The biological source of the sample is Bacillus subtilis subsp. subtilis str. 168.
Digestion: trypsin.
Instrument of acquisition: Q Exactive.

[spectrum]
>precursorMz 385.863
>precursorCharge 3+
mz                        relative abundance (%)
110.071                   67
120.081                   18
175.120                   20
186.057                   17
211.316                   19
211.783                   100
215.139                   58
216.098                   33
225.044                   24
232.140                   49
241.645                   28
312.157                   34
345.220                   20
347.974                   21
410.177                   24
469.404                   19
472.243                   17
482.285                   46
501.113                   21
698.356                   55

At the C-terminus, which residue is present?
Arginine (R).

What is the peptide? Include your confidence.
TNEISEHLGR [99%]

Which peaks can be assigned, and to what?
immonium H = 110.071, y1 = 175.120, b2 = 216.098, y2 = 232.140, y4^2+ = 241.645, y3 = 345.220, y4 = 482.285, y6 = 698.356